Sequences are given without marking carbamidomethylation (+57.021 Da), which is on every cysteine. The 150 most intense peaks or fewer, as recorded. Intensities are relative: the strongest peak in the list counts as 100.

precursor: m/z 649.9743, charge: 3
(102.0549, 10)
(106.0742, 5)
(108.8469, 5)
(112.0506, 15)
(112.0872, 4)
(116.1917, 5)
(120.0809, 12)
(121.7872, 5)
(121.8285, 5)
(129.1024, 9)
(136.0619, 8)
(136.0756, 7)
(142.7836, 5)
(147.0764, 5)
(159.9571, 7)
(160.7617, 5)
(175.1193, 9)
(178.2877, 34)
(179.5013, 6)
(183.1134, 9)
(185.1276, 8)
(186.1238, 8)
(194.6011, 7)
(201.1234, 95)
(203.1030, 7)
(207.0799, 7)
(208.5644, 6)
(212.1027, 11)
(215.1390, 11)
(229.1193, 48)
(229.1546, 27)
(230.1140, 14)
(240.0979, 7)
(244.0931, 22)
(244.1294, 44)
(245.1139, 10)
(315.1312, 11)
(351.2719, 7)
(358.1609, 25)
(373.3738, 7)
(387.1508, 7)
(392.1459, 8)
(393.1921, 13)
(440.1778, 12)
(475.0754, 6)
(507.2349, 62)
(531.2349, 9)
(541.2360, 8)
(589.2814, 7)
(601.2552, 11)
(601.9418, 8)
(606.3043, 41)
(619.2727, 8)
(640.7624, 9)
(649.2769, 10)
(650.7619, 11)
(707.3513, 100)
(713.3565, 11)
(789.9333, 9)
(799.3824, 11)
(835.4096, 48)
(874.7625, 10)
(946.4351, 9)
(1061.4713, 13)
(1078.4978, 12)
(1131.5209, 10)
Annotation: 175.1193: y1 +R, 393.1921: y3 +SM, 507.2349: y4 +N, 606.3043: y5 +V, 707.3513: y6 +T, 835.4096: y7 +Q, 1078.4978: y9 +NE, 229.1193: b2 +DL, 358.1609: b3 +E, 799.3824: b7, 245.1139: y4-H2O++, 589.2814: y5-NH3, 946.4351: y8-H2O, 1061.4713: y9-NH3, 531.2349: y9-NH3++, 1131.5209: y10-H2O, 201.1234: a2, 185.1276: int. AL, 212.1027: int. QT-H2O, 230.1140: int. QT, 244.0931: int. NE, 315.1312: int. ANE, 387.1508: int. EEQ, 102.0549: imm E, 112.0872: imm R-NH3
Match: DLEEQALANEQTVNSMR (confidence 99%)
Formula: C78H130N24O32S; Monoisotopic mass: 1946.9004 Da; Mass error: +0.4 ppm; Share of listed intensity explained: 60%; Bonds covered: 10 of 16; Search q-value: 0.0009; Neutral mass: 1946.901 Da; Residues the ladder does not order: D1-L2, E4-L7, N9-E10, S15-M16

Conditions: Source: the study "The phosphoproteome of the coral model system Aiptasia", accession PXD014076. The material is from Exaiptasia diaphana. Experimental condition: material: whole anemones; extract: TiO2 phosphopeptide enrichment after high pH fractionation. Protease used: trypsin. Note that fragments of known charge are reported as if singly charged.